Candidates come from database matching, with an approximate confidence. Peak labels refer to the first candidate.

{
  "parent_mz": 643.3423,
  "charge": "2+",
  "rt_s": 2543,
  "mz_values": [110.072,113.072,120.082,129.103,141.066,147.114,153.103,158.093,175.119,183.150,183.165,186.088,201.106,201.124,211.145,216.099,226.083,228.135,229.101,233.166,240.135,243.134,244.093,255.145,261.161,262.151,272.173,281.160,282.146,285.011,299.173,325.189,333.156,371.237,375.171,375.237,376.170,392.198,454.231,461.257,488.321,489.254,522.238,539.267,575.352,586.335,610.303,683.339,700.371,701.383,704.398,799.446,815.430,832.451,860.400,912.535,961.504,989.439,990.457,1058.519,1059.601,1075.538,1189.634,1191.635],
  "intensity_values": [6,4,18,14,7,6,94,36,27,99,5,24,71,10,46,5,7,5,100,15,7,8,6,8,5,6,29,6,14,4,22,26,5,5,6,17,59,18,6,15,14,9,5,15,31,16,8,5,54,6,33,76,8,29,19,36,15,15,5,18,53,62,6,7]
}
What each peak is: {"175.119": "y(1)", "262.151": "y(2)", "375.237": "y(3)", "488.321": "y(4)", "575.352": "y(5)", "704.398": "y(6)", "832.451": "y(7)", "961.504": "y(8)", "1075.538": "y(9)", "211.145": "b(2)", "325.189": "b(3)", "454.231": "b(4)", "158.093": "y(1)-NH3", "815.430": "y(7)-NH3", "1058.519": "y(9)-NH3", "183.150": "a(2)"}
Top hit: PLNEQESLLSR (prob. 99%)
Modified residues: none; Backbone bonds with an ion: 9 of 10; Protein match: Tubby-related protein 2 (TULP2, O00295); Location: 423-433; Protein's organism: Homo sapiens; Precursor neutral mass: 1284.670 Da; Order not shown by the fragments: P1-L2

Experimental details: The sample under study is from Homo sapiens. MS/MS fragmentation: HCD.